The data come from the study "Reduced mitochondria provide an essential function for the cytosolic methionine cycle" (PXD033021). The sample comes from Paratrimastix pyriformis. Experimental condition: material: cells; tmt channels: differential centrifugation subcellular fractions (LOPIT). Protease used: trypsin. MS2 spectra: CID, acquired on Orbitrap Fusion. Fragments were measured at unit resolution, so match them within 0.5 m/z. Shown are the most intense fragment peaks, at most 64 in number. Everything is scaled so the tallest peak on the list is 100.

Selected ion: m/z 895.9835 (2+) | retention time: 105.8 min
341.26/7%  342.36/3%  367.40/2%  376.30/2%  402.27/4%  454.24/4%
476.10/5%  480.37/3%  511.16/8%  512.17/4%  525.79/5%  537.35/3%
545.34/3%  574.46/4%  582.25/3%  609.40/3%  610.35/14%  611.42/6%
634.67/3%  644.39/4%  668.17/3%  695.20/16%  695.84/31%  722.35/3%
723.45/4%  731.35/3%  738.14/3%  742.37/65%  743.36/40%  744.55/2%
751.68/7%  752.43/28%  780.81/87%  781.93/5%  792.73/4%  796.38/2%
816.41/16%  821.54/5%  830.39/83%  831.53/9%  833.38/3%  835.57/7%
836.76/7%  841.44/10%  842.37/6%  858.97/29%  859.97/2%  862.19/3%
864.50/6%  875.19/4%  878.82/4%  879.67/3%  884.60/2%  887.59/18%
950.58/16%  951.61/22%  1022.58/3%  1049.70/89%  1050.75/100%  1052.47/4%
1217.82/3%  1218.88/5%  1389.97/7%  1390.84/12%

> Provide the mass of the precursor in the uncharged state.
1789.952 Da [(m/z − 1.00728) × 2].

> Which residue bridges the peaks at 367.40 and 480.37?
The gap comes to 112.97. The residue that fits is leucine or isoleucine (L/I), residue mass 113.08.

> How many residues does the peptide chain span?
Residue count: 17.

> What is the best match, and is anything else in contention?
[+229.1629]-HIGANIDVPAGDIGVGG, probability 99%

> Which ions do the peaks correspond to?
367.40 b1 | 402.27 y5 | 480.37 b2 | 537.35 b3 | 574.46 y7 | 695.84 b12++ | 722.35 b5 | 742.37 y9 | 743.36 y9 M+1 | 780.81 b14++ | 830.39 b15++ | 835.57 b6 | 841.44 y10 | 842.37 y10 M+1 | 950.58 b7 | 1049.70 b8 | 1217.82 b10 | 1389.97 b12

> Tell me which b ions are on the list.
b1, b2, b3, b5, b6, b7, b8, b10, b12, b14 and b15.

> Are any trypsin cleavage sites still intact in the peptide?
Zero missed sites.

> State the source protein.
Glutamate dehydrogenase (PAPYR_6291, A0ABQ8UHX7), residues 155 to 171.

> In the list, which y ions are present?
y5, y7, y9 and y10.